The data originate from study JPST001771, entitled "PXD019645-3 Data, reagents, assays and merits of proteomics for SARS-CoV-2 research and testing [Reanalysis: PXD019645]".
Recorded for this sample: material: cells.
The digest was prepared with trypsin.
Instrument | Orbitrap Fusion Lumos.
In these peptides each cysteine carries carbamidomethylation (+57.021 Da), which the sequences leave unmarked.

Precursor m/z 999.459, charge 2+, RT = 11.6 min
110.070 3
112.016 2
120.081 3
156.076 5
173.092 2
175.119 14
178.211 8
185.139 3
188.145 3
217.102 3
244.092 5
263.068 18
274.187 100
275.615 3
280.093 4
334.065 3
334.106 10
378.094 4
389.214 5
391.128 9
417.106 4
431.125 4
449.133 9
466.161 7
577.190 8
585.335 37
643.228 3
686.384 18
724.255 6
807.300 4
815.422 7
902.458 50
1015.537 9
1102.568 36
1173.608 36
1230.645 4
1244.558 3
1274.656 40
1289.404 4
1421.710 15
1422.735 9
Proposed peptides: {"ADM(+15.99)DQFTASISETPVDVR": "very high, 99%"}
Modifications: oxidation on M3
Backbone bonds with an ion: 14 of 17
Order not shown by the fragments: A1-M3, P14-V15
Annotation: 274.187 y2, 902.458 y8, 1274.656 y12, 585.335 y5, 1173.608 y11, 1102.568 y10, 686.384 y6, 263.068 internal-DM(+15.99), 1421.710 y13, 175.119 y1, 334.106 b3, 1015.537 y9, 391.128 internal-M(+15.99)DQ, 449.133 b4, 577.190 b5, 815.422 y7, 724.255 b6, 389.214 y3, 244.092 internal-DQ, 378.094 internal-DM(+15.99)D, 431.125 b4-18, 807.300 b7-18, 120.081 immonium F, 173.092 internal-TA